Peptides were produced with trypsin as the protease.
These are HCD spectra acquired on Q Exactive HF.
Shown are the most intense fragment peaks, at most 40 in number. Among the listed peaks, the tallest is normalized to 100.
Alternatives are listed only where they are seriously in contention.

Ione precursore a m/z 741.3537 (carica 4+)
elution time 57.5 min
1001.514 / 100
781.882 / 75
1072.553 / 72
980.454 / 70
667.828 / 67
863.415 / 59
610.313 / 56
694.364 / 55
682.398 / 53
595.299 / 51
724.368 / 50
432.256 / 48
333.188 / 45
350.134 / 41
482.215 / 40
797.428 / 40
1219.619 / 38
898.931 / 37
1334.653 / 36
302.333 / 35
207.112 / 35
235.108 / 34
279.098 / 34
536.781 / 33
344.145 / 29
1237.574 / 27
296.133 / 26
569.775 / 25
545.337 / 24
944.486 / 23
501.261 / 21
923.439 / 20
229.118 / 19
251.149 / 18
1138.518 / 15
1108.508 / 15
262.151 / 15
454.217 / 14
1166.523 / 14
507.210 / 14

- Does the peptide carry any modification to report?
  No, none to report.

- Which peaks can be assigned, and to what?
    207.112 int(AY-CO)
  229.118 int(DI)
  235.108 int(AY)
  251.149 int(HI)
  262.151 y2
  279.098 int(YD)
  296.133 b3
  333.188 y3
  344.145 int(DID)
  350.134 int(AYD)
  432.256 y4
  454.217 a4
  482.215 b4
  501.261 y9++
  507.210 int(YDID)
  536.781 y10++
  545.337 y5
  595.299 b5
  610.313 y11++
  667.828 y12++
  682.398 y6
  694.364 b6
  724.368 y13++
  781.882 y14++
  797.428 y7
  863.415 y15++
  898.931 y16++
  923.439 b9
  944.486 y8
  980.454 b10
  1001.514 y9
  1072.553 y10
  1166.523 b11
  1219.619 y11
  1237.574 b12
  1334.653 y12

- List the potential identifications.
  ASHWLVGGDGWAYDIDFAGFDHIVASR - 0.99

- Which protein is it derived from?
  pyruvate dehydrogenase (NADP(+)) (QR46_1528, A0A132NWP1), residues 1030 to 1056.

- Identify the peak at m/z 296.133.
  The m/z 296.133 peak is b3, meaning the first 3 residues (ASH), charge 1+.